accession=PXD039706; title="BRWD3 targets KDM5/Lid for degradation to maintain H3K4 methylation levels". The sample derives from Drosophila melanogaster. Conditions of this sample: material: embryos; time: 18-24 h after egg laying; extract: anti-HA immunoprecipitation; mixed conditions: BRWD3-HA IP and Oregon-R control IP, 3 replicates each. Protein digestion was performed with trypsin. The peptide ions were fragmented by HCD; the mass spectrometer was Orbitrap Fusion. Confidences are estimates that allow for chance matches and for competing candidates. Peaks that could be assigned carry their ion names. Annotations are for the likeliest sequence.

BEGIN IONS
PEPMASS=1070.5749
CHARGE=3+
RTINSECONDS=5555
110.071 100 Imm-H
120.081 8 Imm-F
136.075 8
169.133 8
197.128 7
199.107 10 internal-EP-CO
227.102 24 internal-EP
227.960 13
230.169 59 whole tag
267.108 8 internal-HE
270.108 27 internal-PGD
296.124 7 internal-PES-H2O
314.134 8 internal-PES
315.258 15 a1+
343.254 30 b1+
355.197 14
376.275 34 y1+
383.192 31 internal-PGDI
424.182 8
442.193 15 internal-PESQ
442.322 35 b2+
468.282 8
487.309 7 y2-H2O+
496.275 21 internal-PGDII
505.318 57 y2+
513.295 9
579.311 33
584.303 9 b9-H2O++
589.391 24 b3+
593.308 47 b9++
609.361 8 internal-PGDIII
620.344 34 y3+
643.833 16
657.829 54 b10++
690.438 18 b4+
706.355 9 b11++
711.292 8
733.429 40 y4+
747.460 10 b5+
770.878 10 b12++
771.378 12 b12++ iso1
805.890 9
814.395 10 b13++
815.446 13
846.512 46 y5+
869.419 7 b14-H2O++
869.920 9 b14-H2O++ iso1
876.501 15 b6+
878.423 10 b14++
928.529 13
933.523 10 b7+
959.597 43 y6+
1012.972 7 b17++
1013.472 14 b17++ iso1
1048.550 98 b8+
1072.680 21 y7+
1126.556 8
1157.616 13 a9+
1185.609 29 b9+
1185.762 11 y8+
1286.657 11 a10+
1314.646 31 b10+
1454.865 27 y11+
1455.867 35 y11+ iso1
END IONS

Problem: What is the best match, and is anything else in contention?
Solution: [TMT6plex]-IVFTGEGDHEPESQPGDIIILLDEK[TMT6plex] - near certain